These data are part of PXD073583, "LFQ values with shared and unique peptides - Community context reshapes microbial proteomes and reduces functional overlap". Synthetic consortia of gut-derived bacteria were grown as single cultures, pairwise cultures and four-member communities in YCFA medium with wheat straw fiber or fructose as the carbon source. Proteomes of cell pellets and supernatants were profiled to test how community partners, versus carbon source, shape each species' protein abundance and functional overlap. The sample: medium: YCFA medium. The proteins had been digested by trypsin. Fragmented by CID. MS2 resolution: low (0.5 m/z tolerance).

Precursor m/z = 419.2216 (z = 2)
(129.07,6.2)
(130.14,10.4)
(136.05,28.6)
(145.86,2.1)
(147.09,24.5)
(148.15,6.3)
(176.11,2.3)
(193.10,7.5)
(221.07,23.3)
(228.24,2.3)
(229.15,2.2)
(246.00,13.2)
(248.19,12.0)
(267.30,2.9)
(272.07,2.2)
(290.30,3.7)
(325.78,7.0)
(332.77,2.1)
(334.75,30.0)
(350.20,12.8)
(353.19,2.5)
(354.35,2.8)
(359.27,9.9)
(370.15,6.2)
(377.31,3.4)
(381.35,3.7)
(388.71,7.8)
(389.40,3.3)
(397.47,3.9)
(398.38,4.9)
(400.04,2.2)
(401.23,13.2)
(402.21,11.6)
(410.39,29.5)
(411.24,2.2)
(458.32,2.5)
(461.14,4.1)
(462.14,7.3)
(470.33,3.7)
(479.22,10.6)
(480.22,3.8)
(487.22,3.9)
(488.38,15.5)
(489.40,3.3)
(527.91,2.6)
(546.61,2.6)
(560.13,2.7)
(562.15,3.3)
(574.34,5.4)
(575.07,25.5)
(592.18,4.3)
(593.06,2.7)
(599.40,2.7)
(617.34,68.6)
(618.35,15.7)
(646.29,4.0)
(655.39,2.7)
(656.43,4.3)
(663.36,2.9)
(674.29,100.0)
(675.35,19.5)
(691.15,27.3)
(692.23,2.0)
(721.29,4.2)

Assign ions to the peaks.
129.07: y1-H2O | 130.14: y1-NH3 | 147.09: y1 | 193.10: a2 | 221.07: b2 | 246.00: y2 | 350.20: b3 | 359.27: y3 | 410.39: parent-H2O^2 | 461.14: b4-H2O | 470.33: y4-H2O | 479.22: b4 | 480.22: b4+i | 488.38: y4 | 489.40: y4+i | 592.18: b5 | 599.40: y5-H2O | 617.34: y5 | 618.35: y5+i | 656.43: y6-H2O | 674.29: y6 | 675.35: y6+i | 691.15: b6 | 692.23: b6+i

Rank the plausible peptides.
YGEELVK (99%)